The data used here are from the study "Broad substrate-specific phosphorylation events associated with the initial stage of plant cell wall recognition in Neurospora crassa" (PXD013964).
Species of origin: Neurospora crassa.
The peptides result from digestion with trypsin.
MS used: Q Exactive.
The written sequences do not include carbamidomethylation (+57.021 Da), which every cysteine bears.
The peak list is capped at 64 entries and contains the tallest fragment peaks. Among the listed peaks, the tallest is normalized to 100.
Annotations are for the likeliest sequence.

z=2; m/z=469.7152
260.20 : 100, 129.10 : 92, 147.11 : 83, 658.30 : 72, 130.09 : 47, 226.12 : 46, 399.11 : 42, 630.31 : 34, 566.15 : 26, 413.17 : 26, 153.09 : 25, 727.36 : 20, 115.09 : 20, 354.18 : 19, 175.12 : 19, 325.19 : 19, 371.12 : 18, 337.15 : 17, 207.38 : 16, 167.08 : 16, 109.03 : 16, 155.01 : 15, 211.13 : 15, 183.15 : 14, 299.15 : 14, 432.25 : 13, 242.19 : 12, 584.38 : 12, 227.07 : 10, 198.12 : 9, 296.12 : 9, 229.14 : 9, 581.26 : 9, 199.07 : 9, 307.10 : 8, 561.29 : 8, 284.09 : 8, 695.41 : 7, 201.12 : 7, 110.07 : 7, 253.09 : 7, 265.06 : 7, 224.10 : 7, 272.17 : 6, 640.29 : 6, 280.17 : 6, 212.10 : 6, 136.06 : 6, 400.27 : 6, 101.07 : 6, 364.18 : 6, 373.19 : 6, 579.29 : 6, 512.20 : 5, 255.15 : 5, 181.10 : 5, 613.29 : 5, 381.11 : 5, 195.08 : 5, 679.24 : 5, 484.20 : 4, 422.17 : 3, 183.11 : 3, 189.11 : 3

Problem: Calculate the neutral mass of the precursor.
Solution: With 1.00728 as the proton mass, (m/z − 1.00728) × 2 = 937.416 Da.

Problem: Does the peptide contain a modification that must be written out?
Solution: Yes. Present: phosphorylation on S3.

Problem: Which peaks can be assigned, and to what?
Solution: {"y1-H2O": 129.10, "y1-NH3": 130.09, "y1": 147.11, "a2": 183.15, "y2-H2O": 242.19, "y2": 260.20, "b3-H3PO4": 280.17, "y7-H3PO4++": 364.18, "y7++": 413.17, "y4": 432.25, "y5": 561.29, "PS[Phospho]EGD internal": 566.15, "b6-H3PO4": 581.26, "y6-H3PO4": 630.31, "b6": 679.24, "y7-H3PO4": 727.36}

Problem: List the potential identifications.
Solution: LPS[Phospho]EGDLK
Assignment confidence: very strong

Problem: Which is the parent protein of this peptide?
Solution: Uncharacterized protein (NCU07192, Q1K5V2), residues 602 to 609.

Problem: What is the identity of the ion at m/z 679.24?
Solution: The annotation at m/z 679.24 is b6, which stands for the first 6 residues (LPSEGD), charge 1+.